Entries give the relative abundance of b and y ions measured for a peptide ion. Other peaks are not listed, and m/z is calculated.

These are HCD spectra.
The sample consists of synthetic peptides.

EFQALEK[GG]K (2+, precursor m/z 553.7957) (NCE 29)
147.113|90 y1
277.118|100 b2
316.192|20 y4++
389.251|390 y2
405.177|120 b3
415.740|50 y6++
476.214|60 b4
489.274|70 y7++
518.293|480 y3
589.298|20 b5
631.377|630 y4
702.414|1000 y5
830.473|290 y6
977.541|10 y7

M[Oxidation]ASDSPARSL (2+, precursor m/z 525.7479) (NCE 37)
132.102|20 y1
219.080|420 b2
219.134|30 y2
272.166|180 y5++
306.112|50 b3
315.682|20 y6++
375.235|60 y3
421.139|20 b4
446.272|90 y4
543.325|640 y5
630.357|1000 y6
745.384|320 y7
832.416|670 y8
903.453|240 y9

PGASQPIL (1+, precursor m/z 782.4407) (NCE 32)
155.081|270 b2
226.119|790 b3
245.186|140 y2
313.151|450 b4
342.239|530 y3
441.209|1000 b5
470.297|50 y4
538.262|230 b6
651.346|180 b7

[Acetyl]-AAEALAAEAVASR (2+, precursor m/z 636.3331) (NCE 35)
175.119|90 y1
185.092|280 b2
262.151|100 y2
314.135|910 b3
333.188|150 y3
385.172|1000 b4
432.257|140 y4
498.256|320 b5
503.294|250 y5
569.293|170 b6
632.336|290 y6
640.330|50 b7
703.373|630 y7
769.373|20 b8
774.410|860 y8
887.495|450 y9
958.532|260 y10
1087.574|40 y11

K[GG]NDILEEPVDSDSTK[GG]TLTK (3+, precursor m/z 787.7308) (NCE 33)
147.113|190 y1
248.160|340 y2
357.188|120 b2
361.245|140 y3
446.759|50 y7++
462.292|360 y4
472.215|230 b3
478.738|40 b7++
504.272|30 y8++
527.264|50 b8++
585.299|540 b4
605.302|70 y10++
654.836|40 y11++
698.383|490 b5
703.362|460 y12++
704.430|240 y5
805.478|250 y6
827.426|530 b6
892.510|400 y7
956.468|1000 b7
1007.537|300 y8
1094.569|460 y9
1209.596|1000 y10
1308.664|170 y11
1405.717|280 y12

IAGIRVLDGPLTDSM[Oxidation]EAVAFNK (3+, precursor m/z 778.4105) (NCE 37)
147.113|190 y1
185.128|120 b2
240.134|40 y4++
242.150|130 b3
261.156|470 y2
408.224|300 y3
479.261|440 y4
496.798|40 b10++
511.335|90 b5
578.330|160 y5
610.404|90 b6
649.367|130 y6
723.488|100 b7
778.409|280 y7
838.515|720 b8
895.536|1000 b9
992.589|40 b10
1012.477|40 y9
1105.673|170 b11
1127.504|30 y10
1206.720|40 b12
1321.747|80 b13

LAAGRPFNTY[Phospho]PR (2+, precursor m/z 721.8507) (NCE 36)
175.119|440 y1
185.128|270 b2
272.172|240 y2
469.288|400 b5
487.710|80 y7++
629.790|180 y10++
665.309|80 y11++
730.292|80 y5
827.452|60 b8
928.500|170 b9
974.413|1000 y7
1171.530|180 b10

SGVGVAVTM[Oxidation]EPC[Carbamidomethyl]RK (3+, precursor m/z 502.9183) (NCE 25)
145.061|40 b2
147.113|20 y1
244.129|80 b3
301.151|60 b4
400.219|30 b5
469.215|60 y7++
471.256|10 b6
518.749|90 y8++
554.268|390 y9++
560.297|30 y4
603.802|140 y10++
632.313|1000 y11++
681.847|100 y12++
689.340|20 y5
710.358|60 y13++
836.375|20 y6
937.423|30 y7